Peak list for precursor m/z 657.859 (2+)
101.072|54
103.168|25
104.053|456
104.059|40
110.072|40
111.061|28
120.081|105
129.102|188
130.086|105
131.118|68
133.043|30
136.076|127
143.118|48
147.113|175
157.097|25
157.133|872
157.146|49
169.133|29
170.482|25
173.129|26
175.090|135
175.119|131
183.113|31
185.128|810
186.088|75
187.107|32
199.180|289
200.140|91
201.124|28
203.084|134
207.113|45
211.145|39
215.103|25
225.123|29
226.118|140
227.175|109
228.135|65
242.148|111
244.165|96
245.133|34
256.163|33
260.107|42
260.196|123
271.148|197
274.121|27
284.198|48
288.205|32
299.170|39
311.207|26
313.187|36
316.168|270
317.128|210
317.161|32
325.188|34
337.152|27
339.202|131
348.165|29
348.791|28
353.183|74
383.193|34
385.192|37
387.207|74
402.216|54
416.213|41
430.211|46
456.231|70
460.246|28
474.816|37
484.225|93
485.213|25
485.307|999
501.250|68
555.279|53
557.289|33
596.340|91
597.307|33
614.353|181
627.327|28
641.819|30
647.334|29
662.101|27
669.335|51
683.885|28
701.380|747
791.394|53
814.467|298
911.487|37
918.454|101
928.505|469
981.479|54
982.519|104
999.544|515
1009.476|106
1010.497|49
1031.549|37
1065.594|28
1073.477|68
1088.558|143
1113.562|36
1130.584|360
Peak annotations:
147.113 → y1
260.196 → y2
485.307 → y4
614.353 → y5
701.380 → y6
814.467 → y7
928.505 → y8
999.544 → y9
1130.584 → y10
185.128 → b2
316.168 → b3
387.207 → b4
501.250 → b5
129.102 → y1-H2O
130.086 → y1-NH3
596.340 → y5-H2O
911.487 → y8-NH3
982.519 → y9-NH3
1113.562 → y10-NH3
484.225 → b5-NH3
597.307 → b6-NH3
157.133 → a2
173.129 → internal LS-CO
175.090 → internal MA-CO
183.113 → internal LS-H2O
186.088 → internal AN
200.140 → internal NL-CO
201.124 → internal LS
203.084 → internal MA
226.118 → internal PQ
228.135 → internal NL
242.148 → internal QL
245.133 → internal IM
299.170 → internal ANL
317.128 → internal MAN
339.202 → internal PQL
430.211 → internal IMAN
101.072 → Imm-Q
104.053 → Imm-M
Candidate peptides:
  AIMANLSEPQLK	0.99
PTMs: none; Calculated monoisotopic mass: 1313.7013 Da; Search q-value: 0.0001; Protein match: Phosphoinositide phospholipase C (AXG93_815s1270, A0A176W1V0); Position in protein: 520-531; Neutral mass: 1313.703 Da; Order taken from the database: A1-I2, P9-Q10

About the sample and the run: The sample originates from Marchantia polymorpha. Digestion: trypsin. Note that the data were acquired on Q Exactive Plus with HCD fragmentation.